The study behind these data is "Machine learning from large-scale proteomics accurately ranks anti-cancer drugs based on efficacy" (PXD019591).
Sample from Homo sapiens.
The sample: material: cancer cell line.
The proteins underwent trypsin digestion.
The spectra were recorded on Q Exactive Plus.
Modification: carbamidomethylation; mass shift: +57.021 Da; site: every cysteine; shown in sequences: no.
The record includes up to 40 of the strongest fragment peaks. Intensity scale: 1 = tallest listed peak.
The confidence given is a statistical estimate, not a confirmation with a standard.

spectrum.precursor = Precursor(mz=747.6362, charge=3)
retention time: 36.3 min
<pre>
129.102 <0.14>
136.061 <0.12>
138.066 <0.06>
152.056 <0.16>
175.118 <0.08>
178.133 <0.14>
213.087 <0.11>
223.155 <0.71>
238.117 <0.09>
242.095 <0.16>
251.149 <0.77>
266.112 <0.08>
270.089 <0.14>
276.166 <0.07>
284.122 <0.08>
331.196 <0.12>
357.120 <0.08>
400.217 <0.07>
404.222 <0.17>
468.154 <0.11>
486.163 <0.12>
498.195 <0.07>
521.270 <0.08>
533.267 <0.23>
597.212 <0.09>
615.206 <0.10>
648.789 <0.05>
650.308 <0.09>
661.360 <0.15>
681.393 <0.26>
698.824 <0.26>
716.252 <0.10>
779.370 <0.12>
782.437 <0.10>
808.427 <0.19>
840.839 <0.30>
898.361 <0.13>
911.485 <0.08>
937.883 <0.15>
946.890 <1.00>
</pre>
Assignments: y1 +R = 175.118 | y2 +T = 276.166 | y3 +Q = 404.222 | y4 +E = 533.267 | y5 +K = 661.360 | y6 +F = 808.427 | y10 2+ = 648.789 | b2 +HL = 251.149 | y15-H3PO4 2+ = 898.361 | y16-H3PO4 2+ = 946.890 | a2 = 223.155 | internal-PD = 213.087 | internal-PDA = 284.122
Best match: HLPDAES[+79.9663]DEDEDFKEQTR
Posterior probability: 99%
Calculated mass: 2239.8907 Da; Mass error: -1.7 ppm; From protein: Septin-2 (SEPTIN2, Q15019); Location: 212-229; Precursor neutral mass: 2239.887 Da; Peptide ends: one end was not made by the enzyme; Residues the ladder does not order: H1-L2, P3-D8, E9-D12